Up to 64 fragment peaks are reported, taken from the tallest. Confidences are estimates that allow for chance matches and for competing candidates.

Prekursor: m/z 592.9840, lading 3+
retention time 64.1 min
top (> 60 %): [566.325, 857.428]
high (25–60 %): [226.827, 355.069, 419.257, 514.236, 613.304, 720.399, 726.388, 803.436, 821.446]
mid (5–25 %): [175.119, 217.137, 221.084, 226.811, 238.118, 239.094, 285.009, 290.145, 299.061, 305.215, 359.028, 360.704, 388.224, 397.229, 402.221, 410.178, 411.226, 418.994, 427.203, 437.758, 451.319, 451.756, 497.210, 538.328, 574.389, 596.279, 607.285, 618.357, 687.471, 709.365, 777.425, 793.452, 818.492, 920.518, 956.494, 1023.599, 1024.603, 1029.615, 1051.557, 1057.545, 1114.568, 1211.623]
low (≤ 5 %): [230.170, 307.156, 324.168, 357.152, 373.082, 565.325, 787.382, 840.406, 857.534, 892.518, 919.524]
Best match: (tmtpro)-NFPGTVMIVSHDR (likely, 75%); (tmtpro)-NFPGTVMLVSHDR (unlikely, 20%)
Measured neutral mass: 1775.930 Da
Fragment annotation under the best match: 175.119 y1 +R, 290.145 y2 +D, 427.203 y3 +H, 514.236 y4 +S, 613.304 y5 +V, 307.156 y5 2+, 726.388 y6 +I, 857.428 y7 +M, 956.494 y8 +V, 1057.545 y9 +T, 1114.568 y10 +G, 1211.623 y11 +P, 419.257 b1 +(tmtpro)-N, 566.325 b2 +F, 720.399 b4 +PG, 821.446 b5 +T, 920.518 b6 +V, 1051.557 b7 +M, 410.178 y3-NH3, 497.210 y4-NH3, 596.279 y5-NH3, 709.365 y6-NH3, 840.406 y7-NH3, 803.436 b5-H2O, 538.328 a2, 793.452 a5, 892.518 a6, 324.168 int. VSH, 305.215 intact tag

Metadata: The sample material stems from Bdellovibrio bacteriovorus HD100. Recorded for this sample: strain: HD100 and K-12 MG1655; material: cell pellet; genotype: wild type; medium: Ca/HEPES buffer. Peptides were generated by digestion with trypsin. Instrument | Orbitrap Fusion Lumos.